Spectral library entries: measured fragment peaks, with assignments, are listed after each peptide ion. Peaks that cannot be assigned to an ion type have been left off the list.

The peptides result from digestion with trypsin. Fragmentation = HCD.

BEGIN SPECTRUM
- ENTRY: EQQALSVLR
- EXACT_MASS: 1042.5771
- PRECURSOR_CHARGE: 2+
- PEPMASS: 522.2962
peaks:
474.303=100.0 "y4"
786.482=97.0 "y7"
658.424=89.9 "y6"
587.387=79.5 "y5"
368.156=61.2 "b3-H2O"
240.098=51.8 "b2-H2O"
439.193=27.7 "b4-H2O"
101.071=24.9 "immonium Q"
288.203=18.4 "y2"
175.119=18.1 "y1"
384.740=17.3 "y7-H2O^2"
258.108=17.2 "b2"
769.456=16.7 "y7-NH3"
387.271=15.8 "y3"
END SPECTRUM
Probability: 99%

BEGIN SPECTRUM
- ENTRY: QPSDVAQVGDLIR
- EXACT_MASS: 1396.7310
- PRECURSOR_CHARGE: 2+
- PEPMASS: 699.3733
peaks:
690.367=100.0 "prec-H2O^2"
871.498=47.4 "y8"
411.151=33.3 "b4-NH3"
573.335=21.5 "y5"
800.461=20.7 "y7"
672.403=18.3 "y6"
1172.624=16.3 "y11"
510.219=14.1 "b5-NH3"
401.287=10.4 "y3"
970.566=9.6 "y9"
208.108=8.8 "b2-H2O"
581.256=6.7 "b6-NH3"
979.446=5.7 "b10-H2O"
175.119=5.6 "y1"
209.092=4.9 "b2-NH3"
410.167=4.8 "b4-H2O"
203.066=4.5 "internal-SD"
783.436=4.1 "y7-NH3"
1085.592=3.7 "y10"
854.471=3.1 "y8-NH3"
782.451=2.5 "y7-H2O"
1092.530=2.0 "b11-H2O"
516.314=1.8 "y4"
808.383=1.7 "b8-NH3"
296.124=1.6 "b3-NH3"
288.203=1.6 "y2"
1205.614=1.5 "b12-H2O"
509.235=1.4 "b5-H2O"
635.344=1.4 "y12^2"
END SPECTRUM
Probability: 99%

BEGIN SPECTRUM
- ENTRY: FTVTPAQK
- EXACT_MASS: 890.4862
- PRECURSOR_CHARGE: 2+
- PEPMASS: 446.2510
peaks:
443.261=100.0 "y4"
120.081=98.3 "immonium F"
643.376=52.1 "y6"
221.128=43.6 "a2"
544.307=37.7 "y5"
744.423=30.0 "y7"
249.123=27.0 "b2"
129.102=26.4 "y1-H2O"
231.113=23.3 "b2-H2O"
297.155=16.5 "internal-PAQ"
147.113=12.9 "y1"
275.171=12.5 "y2"
END SPECTRUM
Probability: 99%

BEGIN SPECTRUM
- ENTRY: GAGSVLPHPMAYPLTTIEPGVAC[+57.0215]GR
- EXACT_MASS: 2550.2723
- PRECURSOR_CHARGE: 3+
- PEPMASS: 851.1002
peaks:
716.349=100.0 "y7"
845.392=47.1 "y8"
1181.574=29.8 "b12"
958.476=16.3 "y9"
358.678=13.7 "y7^2"
1160.570=13.6 "y11"
1059.523=12.3 "y10"
463.207=10.3 "y4"
1391.710=10.2 "b14"
619.297=8.8 "y6"
1018.513=7.1 "b11"
294.181=5.4 "internal-PLT-H2O"
697.311=4.9 "internal-PHPMAY"
788.401=4.8 "b16-H2O^2"
719.383=4.7 "b8"
827.380=4.5 "y8-H2O"
1575.794=4.3 "b16-H2O"
639.818=4.1 "b13^2"
1370.704=3.9 "y13"
1835.930=3.8 "b18"
183.149=3.7 "internal-LP-CO"
467.261=3.4 "b6-H2O"
187.144=3.4 "internal-LT-CO"
562.276=3.3 "y5"
211.144=3.1 "internal-LP"
215.138=3.1 "internal-LT"
699.323=3.1 "y7-NH3"
312.191=3.0 "internal-PLT"
END SPECTRUM
Probability: 99%